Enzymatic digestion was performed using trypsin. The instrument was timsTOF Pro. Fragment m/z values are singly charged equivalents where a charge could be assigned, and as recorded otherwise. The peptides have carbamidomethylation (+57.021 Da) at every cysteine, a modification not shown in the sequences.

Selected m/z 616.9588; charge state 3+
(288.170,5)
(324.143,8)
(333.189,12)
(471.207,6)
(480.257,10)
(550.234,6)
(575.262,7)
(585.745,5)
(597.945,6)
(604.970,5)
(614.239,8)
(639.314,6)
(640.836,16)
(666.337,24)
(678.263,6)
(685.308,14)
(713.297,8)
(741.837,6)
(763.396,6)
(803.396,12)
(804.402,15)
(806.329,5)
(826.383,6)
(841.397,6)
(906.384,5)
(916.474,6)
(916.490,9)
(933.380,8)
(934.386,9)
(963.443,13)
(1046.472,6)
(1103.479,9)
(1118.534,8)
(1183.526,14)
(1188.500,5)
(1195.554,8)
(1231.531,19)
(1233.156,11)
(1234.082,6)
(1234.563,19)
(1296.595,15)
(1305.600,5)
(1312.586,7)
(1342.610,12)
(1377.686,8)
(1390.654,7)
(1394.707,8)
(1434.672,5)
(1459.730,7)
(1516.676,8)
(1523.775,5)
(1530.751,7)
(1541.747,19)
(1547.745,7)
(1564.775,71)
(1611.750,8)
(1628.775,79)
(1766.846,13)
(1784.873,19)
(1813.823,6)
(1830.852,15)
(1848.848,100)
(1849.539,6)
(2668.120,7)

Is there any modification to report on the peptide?
Yes, this peptide carries oxidation on M4.

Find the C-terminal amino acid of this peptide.
It is lysine (K).

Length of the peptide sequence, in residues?
Residues: 14.

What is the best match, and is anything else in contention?
* GYSM[+15.9949]NHQVIHWFWK (high)

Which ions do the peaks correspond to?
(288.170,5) [none]
(324.143,8) [none]
(333.189,12) [y2]
(471.207,6) [none]
(480.257,10) [y3]
(550.234,6) [none]
(575.262,7) [none]
(585.745,5) [none]
(597.945,6) [none]
(604.970,5) [none]
(614.239,8) [none]
(639.314,6) [none]
(640.836,16) [y9++]
(666.337,24) [y4]
(678.263,6) [none]
(685.308,14) [b11++]
(713.297,8) [none]
(741.837,6) [none]
(763.396,6) [none]
(803.396,12) [y5]
(804.402,15) [none]
(806.329,5) [none]
(826.383,6) [none]
(841.397,6) [none]
(906.384,5) [none]
(916.474,6) [none]
(916.490,9) [y6]
(933.380,8) [b8]
(934.386,9) [none]
(963.443,13) [none]
(1046.472,6) [b9]
(1103.479,9) [none]
(1118.534,8) [none]
(1183.526,14) [b10]
(1188.500,5) [none]
(1195.554,8) [none]
(1231.531,19) [none]
(1233.156,11) [none]
(1234.082,6) [none]
(1234.563,19) [none]
(1296.595,15) [none]
(1305.600,5) [b11-CH4SO]
(1312.586,7) [none]
(1342.610,12) [none]
(1377.686,8) [y10-NH3]
(1390.654,7) [none]
(1394.707,8) [y10]
(1434.672,5) [none]
(1459.730,7) [none]
(1516.676,8) [b12]
(1523.775,5) [none]
(1530.751,7) [none]
(1541.747,19) [y11]
(1547.745,7) [none]
(1564.775,71) [y12-CH4SO]
(1611.750,8) [y12-NH3]
(1628.775,79) [y12]
(1766.846,13) [none]
(1784.873,19) [none]
(1813.823,6) [none]
(1830.852,15) [none]
(1848.848,100) [prec]
(1849.539,6) [none]
(2668.120,7) [none]

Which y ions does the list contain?
y2, y3, y4, y5, y6, y9, y10, y11 and y12.

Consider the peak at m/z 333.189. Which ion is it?
Assignment for m/z 333.189: y2, i.e. the last 2 residues (WK), charge 1+.

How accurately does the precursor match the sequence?
The calculated m/z equals 616.9595; accordingly, the error equals -1.1 ppm.